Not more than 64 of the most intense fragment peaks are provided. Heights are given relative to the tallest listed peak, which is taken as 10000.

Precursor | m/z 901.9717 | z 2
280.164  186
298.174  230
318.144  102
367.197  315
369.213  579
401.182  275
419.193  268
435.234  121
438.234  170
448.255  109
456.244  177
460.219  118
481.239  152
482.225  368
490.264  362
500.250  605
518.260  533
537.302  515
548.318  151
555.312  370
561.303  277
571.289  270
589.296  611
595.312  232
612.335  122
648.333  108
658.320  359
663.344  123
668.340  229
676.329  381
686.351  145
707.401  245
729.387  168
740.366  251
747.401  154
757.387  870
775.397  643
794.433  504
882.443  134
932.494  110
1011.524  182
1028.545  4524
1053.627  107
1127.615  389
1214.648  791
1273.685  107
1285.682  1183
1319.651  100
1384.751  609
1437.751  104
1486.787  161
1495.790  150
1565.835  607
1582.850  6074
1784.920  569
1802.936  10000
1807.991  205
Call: GYPTVASVPHSIINGYK - 0.99
Mods: none; Molecular formula: C83H127N21O24; Error: -4.1 ppm; Backbone bonds with an ion: 11 of 16; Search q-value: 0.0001; From protein: Large ribosomal subunit protein uL10 (Rplp0, P14869)
Ions assigned: 280.164 -> internal PTV-18; 298.174 -> internal PTV; 318.144 -> b3; 367.197 -> y3; 369.213 -> internal PTVA; 401.182 -> b4-18; 419.193 -> b4; 435.234 -> internal PHSI; 456.244 -> internal PTVAS; 481.239 -> y4; 490.264 -> a5; 500.250 -> b5-18; 518.260 -> b5; 548.318 -> internal PHSII; 555.312 -> y10-18(2+); 561.303 -> a6; 571.289 -> b6-18; 589.296 -> b6; 648.333 -> a7; 658.320 -> b7-18; 676.329 -> b7; 707.401 -> y6; 747.401 -> a8; 757.387 -> b8-18; 775.397 -> b8; 794.433 -> y7; 1011.524 -> y9-17; 1028.545 -> y9; 1127.615 -> y10; 1214.648 -> y11; 1285.682 -> y12; 1384.751 -> y13; 1565.835 -> y15-17; 1582.850 -> y15; 1802.936 -> precursor

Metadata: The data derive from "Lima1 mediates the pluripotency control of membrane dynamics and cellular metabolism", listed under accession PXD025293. Sample from Mus musculus. Sample conditions: treatment: proximity-dependent biotinylation of Lima1 interactors; extract: anti-biotin antibody enrichment of biotinylated peptides. Protease for the digest: trypsin. The instrument in this experiment was timsTOF Pro. Where isotope peaks gave a fragment's charge, it was converted to its singly charged m/z.